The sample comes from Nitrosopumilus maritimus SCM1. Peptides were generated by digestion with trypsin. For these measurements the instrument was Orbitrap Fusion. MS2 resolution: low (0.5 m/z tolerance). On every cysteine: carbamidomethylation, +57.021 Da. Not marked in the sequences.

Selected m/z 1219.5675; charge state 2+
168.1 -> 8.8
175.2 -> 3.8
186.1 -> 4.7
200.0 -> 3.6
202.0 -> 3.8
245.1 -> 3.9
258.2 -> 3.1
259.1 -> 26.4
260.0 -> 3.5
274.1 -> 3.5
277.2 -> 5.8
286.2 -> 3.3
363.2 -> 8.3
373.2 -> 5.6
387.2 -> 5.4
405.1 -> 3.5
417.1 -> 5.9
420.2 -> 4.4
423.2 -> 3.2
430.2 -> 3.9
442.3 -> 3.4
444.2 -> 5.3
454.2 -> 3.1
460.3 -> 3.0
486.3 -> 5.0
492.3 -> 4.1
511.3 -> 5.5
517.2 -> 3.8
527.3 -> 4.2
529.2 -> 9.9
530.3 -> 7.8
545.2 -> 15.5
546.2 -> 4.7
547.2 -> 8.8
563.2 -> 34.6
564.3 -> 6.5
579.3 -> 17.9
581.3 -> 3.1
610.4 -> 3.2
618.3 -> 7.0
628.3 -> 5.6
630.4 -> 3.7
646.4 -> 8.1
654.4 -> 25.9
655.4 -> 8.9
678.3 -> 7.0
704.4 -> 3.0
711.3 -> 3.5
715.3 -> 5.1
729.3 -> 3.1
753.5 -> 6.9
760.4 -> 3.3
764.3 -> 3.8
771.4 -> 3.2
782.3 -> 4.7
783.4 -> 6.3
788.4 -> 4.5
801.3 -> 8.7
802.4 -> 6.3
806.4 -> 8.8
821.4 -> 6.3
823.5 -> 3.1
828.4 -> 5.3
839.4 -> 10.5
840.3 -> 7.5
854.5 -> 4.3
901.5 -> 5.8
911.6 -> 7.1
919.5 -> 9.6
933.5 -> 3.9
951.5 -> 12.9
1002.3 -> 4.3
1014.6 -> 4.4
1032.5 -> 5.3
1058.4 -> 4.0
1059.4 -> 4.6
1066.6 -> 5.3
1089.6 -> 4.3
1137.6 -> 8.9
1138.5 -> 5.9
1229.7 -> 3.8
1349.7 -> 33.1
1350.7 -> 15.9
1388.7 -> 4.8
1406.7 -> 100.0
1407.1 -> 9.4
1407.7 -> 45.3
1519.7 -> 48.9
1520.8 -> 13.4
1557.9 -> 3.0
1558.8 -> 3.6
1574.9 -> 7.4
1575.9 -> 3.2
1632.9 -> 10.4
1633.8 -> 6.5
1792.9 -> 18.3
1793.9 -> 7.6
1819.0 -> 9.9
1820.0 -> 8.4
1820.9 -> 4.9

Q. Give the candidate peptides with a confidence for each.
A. VSSESGVCIIGPDADCLVSESTR - almost certain

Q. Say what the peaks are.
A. 175.2 = y(1) | 258.2 = y(2)-H2O | 259.1 = y(2)-NH3 | 274.1 = b(3) | 363.2 = y(3) | 492.3 = y(4) | 529.2 = b(6)-H2O | 547.2 = b(6) | 579.3 = y(5) | 618.3 = a(7) | 628.3 = b(7)-H2O | 646.4 = b(7) | 678.3 = y(6) | 760.4 = y(14)^2 | 788.4 = b(8)-H2O | 806.4 = b(8) | 901.5 = b(9)-H2O | 919.5 = b(9) | 933.5 = y(8)-H2O | 951.5 = y(8) | 1014.6 = b(10)-H2O | 1032.5 = b(10) | 1066.6 = y(9) | 1089.6 = b(11) | 1137.6 = y(10) | 1138.5 = y(10) iso1 | 1349.7 = y(12) | 1350.7 = y(12) iso1 | 1388.7 = y(13)-H2O | 1406.7 = y(13) | 1519.7 = y(14) | 1520.8 = y(14) iso1 | 1632.9 = y(15) | 1633.8 = y(15) iso1 | 1792.9 = y(16) | 1793.9 = y(16) iso1

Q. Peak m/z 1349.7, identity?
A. The peak at m/z 1349.7 is the ion y(12), which here means the last 12 residues (PDADCLVSESTR), charge 1+.

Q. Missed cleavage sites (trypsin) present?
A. None were missed.

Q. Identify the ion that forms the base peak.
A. At m/z 1406.7: y(13), corresponding to the last 13 residues (GPDADCLVSESTR), charge 1+.

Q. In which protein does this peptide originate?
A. LTD domain-containing protein (Nmar_0616, A9A383), residues 1005 to 1027.